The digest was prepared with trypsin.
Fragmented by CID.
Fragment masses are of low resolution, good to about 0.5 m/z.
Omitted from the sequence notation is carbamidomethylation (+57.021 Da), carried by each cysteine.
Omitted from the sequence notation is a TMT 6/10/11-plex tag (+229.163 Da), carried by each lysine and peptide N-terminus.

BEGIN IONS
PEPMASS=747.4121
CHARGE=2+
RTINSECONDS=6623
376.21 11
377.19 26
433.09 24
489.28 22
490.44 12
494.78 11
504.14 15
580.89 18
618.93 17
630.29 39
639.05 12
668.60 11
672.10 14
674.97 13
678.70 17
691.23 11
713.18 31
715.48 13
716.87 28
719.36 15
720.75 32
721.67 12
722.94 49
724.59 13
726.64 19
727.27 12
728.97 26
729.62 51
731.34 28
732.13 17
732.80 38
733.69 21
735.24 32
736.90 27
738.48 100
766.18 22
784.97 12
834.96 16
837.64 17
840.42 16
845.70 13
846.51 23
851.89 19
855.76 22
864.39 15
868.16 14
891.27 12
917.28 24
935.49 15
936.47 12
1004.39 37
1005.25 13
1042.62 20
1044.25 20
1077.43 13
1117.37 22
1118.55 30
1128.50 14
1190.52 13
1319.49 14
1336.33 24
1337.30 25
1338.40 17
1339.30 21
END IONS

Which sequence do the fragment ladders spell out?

Charge 2+ and m/z 747.4121 put the neutral mass of the precursor at 1492.810 Da.

Take water plus a proton (19.018) as the start and read the y series from the C-terminus:
y(n) 630.29: +611.27 = a gap (residues unknown)
y(n) 917.28: +286.99 = a gap, perhaps M + R, or T + W
y(n) 1004.39: +87.11 = S
y(n) 1117.37: +112.98 = L/I
Step from the final y ion to the whole peptide (MH+): 376.45 = F with the terminal +229.16

b fragments, read from the N-terminus, starting with one proton (1.007):
b1 377.19: +376.18 = F with the terminal +229.16
b(n) 735.24: +358.05 = a gap (residues unknown)
b(n) 864.39: +129.15 = E
b(n) 935.49: +71.10 = A
b(n) 1077.43: +141.94 = a gap consistent with A + A
b(n) 1190.52: +113.09 = L/I
b(n) 1319.49: +128.97 = E
MH+ less water exceeds the last b ion by 156.32, corresponding to R

Across the two ladders, b 735.24 to the complement of y 917.28: 157.70 = a gap, perhaps A + S, or G + T

So far the sequence reads FLS{157.70}EA{141.94}LER, with masses in place of the unread parts. Each L may be isoleucine.

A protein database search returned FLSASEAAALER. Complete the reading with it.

AS weighs 158.069, for the gap of 157.70.
AA weighs 142.074, for the gap of 141.94.
The peptide's calculated mass is 1492.809 Da.

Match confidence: firm, 99%
Peaks accounted for:
b1 377.19
y6 630.29
b5 735.24
precursor-H2O^2 738.48
y8 or b6-H2O 846.51
b6 864.39
y9 917.28
b7 935.49
y10 1004.39
y10 M+1 1005.25
b9 1077.43
y11 1117.37
b10 1190.52
b11 1319.49